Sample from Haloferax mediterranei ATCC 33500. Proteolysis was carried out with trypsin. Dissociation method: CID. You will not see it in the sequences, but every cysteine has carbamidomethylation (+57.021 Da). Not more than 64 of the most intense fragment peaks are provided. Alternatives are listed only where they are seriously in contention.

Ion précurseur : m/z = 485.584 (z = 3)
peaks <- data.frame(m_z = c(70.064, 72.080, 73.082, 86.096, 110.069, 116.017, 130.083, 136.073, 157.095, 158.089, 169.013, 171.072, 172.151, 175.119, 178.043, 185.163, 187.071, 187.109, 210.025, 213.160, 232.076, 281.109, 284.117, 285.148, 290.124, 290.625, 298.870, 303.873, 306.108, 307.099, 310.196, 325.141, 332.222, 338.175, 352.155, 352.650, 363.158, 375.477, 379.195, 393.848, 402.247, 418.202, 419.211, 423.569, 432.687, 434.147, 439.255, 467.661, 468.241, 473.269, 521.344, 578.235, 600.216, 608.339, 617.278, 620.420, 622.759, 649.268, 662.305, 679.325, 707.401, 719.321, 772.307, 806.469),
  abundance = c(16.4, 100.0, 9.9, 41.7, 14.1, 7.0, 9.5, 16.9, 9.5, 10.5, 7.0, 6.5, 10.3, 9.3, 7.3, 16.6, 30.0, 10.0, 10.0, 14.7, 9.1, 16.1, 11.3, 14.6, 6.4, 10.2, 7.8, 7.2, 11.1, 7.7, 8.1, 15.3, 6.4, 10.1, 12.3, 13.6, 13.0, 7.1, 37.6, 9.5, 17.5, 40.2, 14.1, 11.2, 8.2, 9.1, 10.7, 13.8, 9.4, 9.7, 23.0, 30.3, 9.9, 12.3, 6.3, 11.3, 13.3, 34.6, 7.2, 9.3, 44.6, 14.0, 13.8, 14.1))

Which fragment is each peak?
P immonium = 70.064, V immonium = 72.080, y1-17 = 158.089, y1 = 175.119, b2 = 187.071, y5-17^2 = 281.109, y6^2 = 325.141, y4 = 418.202, b9^2 = 439.255, int. PKPVV = 521.344, y5 = 578.235, b6 = 608.339, y6 = 649.268, b7 = 707.401, b8 = 806.469

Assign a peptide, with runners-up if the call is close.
{"DAPKPVVVACGEGR": "99%"}

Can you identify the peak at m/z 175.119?
It is y1 at m/z 175.119: the last residue (R), charge 1+.

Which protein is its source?
Beta-lactamase (gloB, I3R4U4), residues 65 to 78.

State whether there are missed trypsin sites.
No.

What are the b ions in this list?
b2, b6, b7, b8 and b9.